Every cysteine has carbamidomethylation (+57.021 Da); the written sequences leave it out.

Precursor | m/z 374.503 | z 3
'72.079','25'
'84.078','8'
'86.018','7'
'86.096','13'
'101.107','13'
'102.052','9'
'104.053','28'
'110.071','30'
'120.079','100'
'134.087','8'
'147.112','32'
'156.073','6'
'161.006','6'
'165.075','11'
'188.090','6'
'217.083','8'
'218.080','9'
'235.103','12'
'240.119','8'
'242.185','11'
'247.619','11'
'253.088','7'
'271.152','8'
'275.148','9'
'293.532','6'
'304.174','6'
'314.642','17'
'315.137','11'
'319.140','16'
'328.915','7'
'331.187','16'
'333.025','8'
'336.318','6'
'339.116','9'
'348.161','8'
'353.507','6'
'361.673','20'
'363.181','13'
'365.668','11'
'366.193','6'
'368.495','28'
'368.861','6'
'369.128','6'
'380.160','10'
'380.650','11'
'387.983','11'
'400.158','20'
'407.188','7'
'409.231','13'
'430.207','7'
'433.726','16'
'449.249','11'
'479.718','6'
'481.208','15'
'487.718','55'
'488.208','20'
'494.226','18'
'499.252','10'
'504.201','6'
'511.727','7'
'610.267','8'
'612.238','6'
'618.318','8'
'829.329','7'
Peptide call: FDHIDMSEK (0.95)
Molecular formula: C48H72N12O17S | Monoisotopic mass: 1120.4859 Da | Matched intensity: 51% | Cleavages seen: 6 of 8 | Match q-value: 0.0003 | Precursor neutral mass: 1120.487 Da
What each peak is:
'72.079','25' = ?
'84.078','8' = ?
'86.018','7' = ?
'86.096','13' = immonium L/I
'101.107','13' = immonium K
'102.052','9' = ?
'104.053','28' = immonium M
'110.071','30' = immonium H
'120.079','100' = immonium F
'134.087','8' = ?
'147.112','32' = y1
'156.073','6' = ?
'161.006','6' = ?
'165.075','11' = ?
'188.090','6' = ?
'217.083','8' = int SE
'218.080','9' = ?
'235.103','12' = a2
'240.119','8' = ?
'242.185','11' = ?
'247.619','11' = y4++
'253.088','7' = ?
'271.152','8' = ?
'275.148','9' = ?
'293.532','6' = ?
'304.174','6' = ?
'314.642','17' = b5++
'315.137','11' = ?
'319.140','16' = ?
'328.915','7' = ?
'331.187','16' = ?
'333.025','8' = ?
'336.318','6' = ?
'339.116','9' = ?
'348.161','8' = ?
'353.507','6' = ?
'361.673','20' = y6++
'363.181','13' = y3
'365.668','11' = ?
'366.193','6' = ?
'368.495','28' = p-H2O+++
'368.861','6' = ?
'369.128','6' = ?
'380.160','10' = b6++
'380.650','11' = ?
'387.983','11' = ?
'400.158','20' = b3
'407.188','7' = ?
'409.231','13' = ?
'430.207','7' = y7++
'433.726','16' = ?
'449.249','11' = ?
'479.718','6' = ?
'481.208','15' = ?
'487.718','55' = y8++
'488.208','20' = ?
'494.226','18' = y4
'499.252','10' = ?
'504.201','6' = ?
'511.727','7' = ?
'610.267','8' = b5-H2O
'612.238','6' = ?
'618.318','8' = ?
'829.329','7' = ?

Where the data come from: The sample was obtained from Morus alba. The protein sample was treated with trypsin for digestion. The instrument in this experiment was 6550 iFunnel Q-TOF LC/MS; ions were fragmented by CID.